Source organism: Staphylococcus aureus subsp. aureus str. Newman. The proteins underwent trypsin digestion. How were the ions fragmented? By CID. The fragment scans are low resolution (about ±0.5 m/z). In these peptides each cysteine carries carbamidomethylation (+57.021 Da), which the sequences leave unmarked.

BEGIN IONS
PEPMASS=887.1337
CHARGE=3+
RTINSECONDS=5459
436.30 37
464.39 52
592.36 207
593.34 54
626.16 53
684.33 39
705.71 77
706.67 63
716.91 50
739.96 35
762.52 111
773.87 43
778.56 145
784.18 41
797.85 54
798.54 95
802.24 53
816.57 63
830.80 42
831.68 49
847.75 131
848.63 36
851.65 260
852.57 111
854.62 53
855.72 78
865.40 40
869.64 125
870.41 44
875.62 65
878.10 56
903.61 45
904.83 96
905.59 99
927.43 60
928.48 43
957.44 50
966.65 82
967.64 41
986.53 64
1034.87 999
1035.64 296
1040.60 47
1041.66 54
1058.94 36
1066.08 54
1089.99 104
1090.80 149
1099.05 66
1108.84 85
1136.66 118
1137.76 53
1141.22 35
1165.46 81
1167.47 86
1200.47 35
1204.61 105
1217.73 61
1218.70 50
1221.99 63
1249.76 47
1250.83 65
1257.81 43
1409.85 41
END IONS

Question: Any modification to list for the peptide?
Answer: None.

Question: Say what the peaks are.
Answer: y(20)^2 (1034.87); y(7) (851.65); b(5) (592.36); y(22)^3 (778.56); b(17)^2 (847.75); y(10) (1136.66); b(15)^2 (762.52); y(7)+i (852.57); y(21)-18^2 or y(21)-17^2 (1089.99); b(18)^2 (904.83); y(22)^2 (1167.47); b(21)^2 (1108.84); y(8) (966.65); b(22)^2 (1165.46); b(13) (1250.83); b(5)+i (593.34); y(10)+i (1137.76); b(4) (464.39); y(11) (1249.76); y(12) (1409.85); y(8)+i (967.64)

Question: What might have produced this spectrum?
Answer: VNIHQPGPGVGGHCLAVDPYFIIAK
Chance of being right: 0.99

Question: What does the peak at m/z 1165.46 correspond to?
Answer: m/z 1165.46, ion b(22)^2, the first 22 residues (VNIHQPGPGVGGHCLAVDPYFI), charge 2+.

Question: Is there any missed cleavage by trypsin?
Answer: No site was missed.

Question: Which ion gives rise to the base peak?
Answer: For m/z 1034.87, the assignment is y(20)^2: the last 20 residues (PGPGVGGHCLAVDPYFIIAK), charge 2+.